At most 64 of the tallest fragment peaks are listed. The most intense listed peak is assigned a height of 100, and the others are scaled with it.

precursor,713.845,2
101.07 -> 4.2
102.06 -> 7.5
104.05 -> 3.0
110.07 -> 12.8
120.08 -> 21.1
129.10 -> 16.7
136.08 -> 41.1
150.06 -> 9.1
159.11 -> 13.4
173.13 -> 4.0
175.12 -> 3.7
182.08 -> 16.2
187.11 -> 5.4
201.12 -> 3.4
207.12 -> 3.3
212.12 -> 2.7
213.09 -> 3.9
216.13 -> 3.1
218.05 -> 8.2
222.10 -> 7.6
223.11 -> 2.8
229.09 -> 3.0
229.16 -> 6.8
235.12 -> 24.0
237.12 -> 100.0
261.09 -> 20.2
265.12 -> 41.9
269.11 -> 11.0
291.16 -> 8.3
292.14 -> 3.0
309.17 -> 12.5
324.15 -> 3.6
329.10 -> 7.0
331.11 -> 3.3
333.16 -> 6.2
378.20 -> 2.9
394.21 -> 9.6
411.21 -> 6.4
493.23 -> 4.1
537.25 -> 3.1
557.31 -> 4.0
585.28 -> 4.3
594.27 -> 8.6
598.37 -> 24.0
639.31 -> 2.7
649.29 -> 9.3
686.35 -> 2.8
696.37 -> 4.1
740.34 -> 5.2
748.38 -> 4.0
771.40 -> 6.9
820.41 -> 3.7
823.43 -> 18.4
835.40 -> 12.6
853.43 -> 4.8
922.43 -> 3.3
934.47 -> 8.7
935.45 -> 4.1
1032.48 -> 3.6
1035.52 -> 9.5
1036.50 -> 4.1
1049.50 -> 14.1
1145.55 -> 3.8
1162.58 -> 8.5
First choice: TYLDVSKNNIEM, probable
Modified residues: none; Formula: C61H99N15O22S; Calculated monoisotopic mass: 1425.6810 Da; Explained intensity: 50%; Cleavages seen: 7 of 11; From protein: Erbin (ERBIN, Q96RT1); Location: 233-244; Protein's organism: Homo sapiens; Measured neutral mass: 1425.675 Da
Peak identities: 237.12 -> a2, 265.12 -> b2, 136.08 -> Y immonium, 261.09 -> y2-H2O, 1049.50 -> y9, 159.11 -> int. VS-CO, 835.40 -> y7, 1035.52 -> b9, 150.06 -> y1, 934.47 -> y8, 1162.58 -> y10, 102.06 -> E immonium, 187.11 -> int. VS, 493.23 -> b4, 748.38 -> y6, 1145.55 -> y10-NH3, 1032.48 -> y9-NH3, 216.13 -> int. SK, 229.09 -> int. NN, 104.05 -> M immonium, 378.20 -> b3, 639.31 -> b11++

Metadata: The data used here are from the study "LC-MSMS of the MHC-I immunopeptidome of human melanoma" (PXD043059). The analysed material came from Homo sapiens. Conditions of this sample: extract: MHC class I immunoprecipitated peptides. The experiment did not involve protease digestion of the sample. Acquisition was done on orbitrap.